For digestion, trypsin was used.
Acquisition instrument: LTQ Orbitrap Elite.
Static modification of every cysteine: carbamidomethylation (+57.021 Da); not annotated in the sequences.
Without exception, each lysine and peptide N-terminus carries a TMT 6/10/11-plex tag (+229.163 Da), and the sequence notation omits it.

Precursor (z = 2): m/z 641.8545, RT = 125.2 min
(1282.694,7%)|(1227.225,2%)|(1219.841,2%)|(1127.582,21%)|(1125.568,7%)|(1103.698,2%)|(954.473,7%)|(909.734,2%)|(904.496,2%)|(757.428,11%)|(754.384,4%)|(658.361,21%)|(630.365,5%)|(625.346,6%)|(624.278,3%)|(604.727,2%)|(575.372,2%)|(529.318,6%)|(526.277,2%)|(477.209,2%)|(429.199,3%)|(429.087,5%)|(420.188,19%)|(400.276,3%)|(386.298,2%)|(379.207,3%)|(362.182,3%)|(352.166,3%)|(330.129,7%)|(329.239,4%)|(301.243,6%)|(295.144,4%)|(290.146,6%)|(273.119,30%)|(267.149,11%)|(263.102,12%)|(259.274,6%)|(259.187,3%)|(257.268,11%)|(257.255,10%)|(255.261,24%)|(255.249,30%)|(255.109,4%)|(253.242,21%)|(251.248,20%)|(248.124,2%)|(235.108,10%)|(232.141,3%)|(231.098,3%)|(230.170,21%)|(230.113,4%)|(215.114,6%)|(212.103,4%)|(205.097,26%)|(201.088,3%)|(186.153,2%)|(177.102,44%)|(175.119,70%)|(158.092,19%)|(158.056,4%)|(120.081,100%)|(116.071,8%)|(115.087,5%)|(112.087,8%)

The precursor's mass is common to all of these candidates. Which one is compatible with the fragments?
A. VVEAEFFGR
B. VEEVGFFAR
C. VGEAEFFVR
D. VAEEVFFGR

VAEEVFFGR, labeled D. Series b and y, matched ions: 8 for A, 3 for B, 3 for C and 13 for D.

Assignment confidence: 0.99
Peak annotations:
175.119,y1
232.141,y2
379.207,y3
526.277,y4
625.346,y5
754.384,y6
954.473,y8
329.239,b1
400.276,b2
529.318,b3
658.361,b4
757.428,b5
904.496,b6
158.092,y1-NH3
215.114,y2-NH3
362.182,y3-NH3
301.243,a1
630.365,a4
1282.694,p
330.129,internal AEE
352.166,internal FFG
429.199,internal AEEV
112.087,imm R-NH3
120.081,imm F
230.170,tag ion